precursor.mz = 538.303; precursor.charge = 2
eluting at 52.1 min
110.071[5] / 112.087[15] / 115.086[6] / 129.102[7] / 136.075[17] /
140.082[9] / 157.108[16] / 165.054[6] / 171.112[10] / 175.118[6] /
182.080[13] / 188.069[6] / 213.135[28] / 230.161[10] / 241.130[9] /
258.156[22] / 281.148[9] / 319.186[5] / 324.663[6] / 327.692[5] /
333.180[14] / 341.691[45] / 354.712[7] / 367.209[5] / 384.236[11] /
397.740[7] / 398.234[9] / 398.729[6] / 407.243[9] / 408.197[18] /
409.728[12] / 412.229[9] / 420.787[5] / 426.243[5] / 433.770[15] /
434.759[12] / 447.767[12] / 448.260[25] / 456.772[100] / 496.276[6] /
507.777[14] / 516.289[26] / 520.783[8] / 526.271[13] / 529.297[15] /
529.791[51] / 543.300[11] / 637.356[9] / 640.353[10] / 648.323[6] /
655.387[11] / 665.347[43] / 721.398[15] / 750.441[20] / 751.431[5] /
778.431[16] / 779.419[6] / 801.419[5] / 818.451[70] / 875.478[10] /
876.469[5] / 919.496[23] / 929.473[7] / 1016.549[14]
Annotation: 182.080 = y1; 281.148 = y2; 721.398 = y6; 818.451 = y7; 409.728 = y7^2+; 919.496 = y8; 258.156 = b2; 412.229 = b4; 526.271 = b5; 341.691 = b6^2+; 398.234 = b7^2+; 447.767 = b8^2+; 801.419 = y7-17; 241.130 = b2-17; 665.347 = b6-17; 333.180 = b6-17^2+; 778.431 = b7-17; 230.161 = a2; 384.236 = a4; 529.297 = prec-18^2+; 529.791 = prec-17^2+; 112.087 = imm(R-17); 136.075 = imm(Y)
ID: RTPGNRIVY (0.99)
Mods: none | Elemental formula: C47H78N16O13 | Explained intensity: 48% | Organism: Homo sapiens

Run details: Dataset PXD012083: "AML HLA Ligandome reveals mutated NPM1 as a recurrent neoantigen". The sample was obtained from Homo sapiens. The sample: material: peripheral blood mononuclear cells; clinical group: acute myeloid leukemia; extract: HLA-bound peptides (immunoprecipitation). These are peptides measured without any protease digest. Ions fragmented via HCD.